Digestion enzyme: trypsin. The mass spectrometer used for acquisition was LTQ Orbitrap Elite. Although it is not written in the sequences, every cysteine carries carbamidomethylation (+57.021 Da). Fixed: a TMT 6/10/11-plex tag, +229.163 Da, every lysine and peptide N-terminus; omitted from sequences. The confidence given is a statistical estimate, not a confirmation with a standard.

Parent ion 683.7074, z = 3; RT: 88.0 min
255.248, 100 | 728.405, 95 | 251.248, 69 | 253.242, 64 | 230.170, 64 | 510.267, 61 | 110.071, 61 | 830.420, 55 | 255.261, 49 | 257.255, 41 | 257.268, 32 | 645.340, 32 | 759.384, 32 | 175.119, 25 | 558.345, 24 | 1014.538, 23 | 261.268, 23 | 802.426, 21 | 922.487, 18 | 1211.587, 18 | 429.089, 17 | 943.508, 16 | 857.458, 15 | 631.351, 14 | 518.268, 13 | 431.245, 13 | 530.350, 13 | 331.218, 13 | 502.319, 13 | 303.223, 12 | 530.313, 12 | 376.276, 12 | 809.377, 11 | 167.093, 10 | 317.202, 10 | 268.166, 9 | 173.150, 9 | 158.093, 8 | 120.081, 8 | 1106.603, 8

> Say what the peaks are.
imm(H) = 110.071; y1-NH3 = 158.093; y1 = 175.119; cleaved tag = 230.170; internal PLG = 268.166; b1 = 317.202; b2 = 431.245; a3 = 502.319; y6 = 518.268; b3 = 530.313; y7 = 631.351; b4 = 645.340; y8 = 728.405; b6 = 759.384; a7 = 802.426; b7 = 830.420; y10 = 922.487; b8 = 943.508; b9 = 1014.538; y12 = 1106.603

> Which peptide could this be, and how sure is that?
SNVN[Deamidated]GGAIAIGHPLGASGAR [very strong, 99%]

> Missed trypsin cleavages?
Zero missed sites.